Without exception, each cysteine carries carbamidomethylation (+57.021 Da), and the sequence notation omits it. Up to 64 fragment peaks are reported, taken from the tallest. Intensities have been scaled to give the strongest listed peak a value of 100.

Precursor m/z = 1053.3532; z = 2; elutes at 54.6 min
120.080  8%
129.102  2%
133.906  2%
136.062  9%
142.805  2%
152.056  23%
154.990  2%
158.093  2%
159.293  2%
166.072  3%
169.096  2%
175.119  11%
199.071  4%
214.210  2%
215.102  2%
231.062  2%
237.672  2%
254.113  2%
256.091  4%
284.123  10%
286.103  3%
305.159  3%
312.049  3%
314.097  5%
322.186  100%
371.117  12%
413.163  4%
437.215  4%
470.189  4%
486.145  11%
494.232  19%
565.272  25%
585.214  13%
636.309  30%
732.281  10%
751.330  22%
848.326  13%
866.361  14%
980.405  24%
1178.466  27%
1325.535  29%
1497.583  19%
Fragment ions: {"y2": 322.19, "y6": 636.31, "y12-98": 1325.54, "y11-98": 1178.47, "y5": 565.27, "y9": 980.41, "y7": 751.33, "y14-98": 1497.58, "y4": 494.23, "y8": 866.36, "b6-98": 585.21, "y1": 175.12, "b3-98": 284.12, "b7-98": 732.28, "immonium F": 120.08, "b5-98": 470.19, "y3": 437.22, "b4-98": 413.16, "y2-17": 305.16, "b2": 215.10, "int DD": 231.06, "y1-17": 158.09}
Likeliest peptide: VDS[Phospho]EGDFS[Phospho]ENDDAAGDFR
Match confidence: very high, 99%
PTMs: phosphorylation on S3 and phosphorylation on S8 | Theoretical neutral mass: 2104.6936 Da | Precursor error: -0.8 ppm | Matched intensity: 78% | Backbone bonds with an ion: 10 of 17 | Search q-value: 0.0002 | Organism: Homo sapiens | Observed mass: 2104.692 Da | Residues the ladder does not order: V1-D2, S3-E9

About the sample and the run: The sample originates from Homo sapiens. Conditions of this sample: material: cancer cell line. The sample was digested using trypsin. Instrument for these spectra: Q Exactive Plus.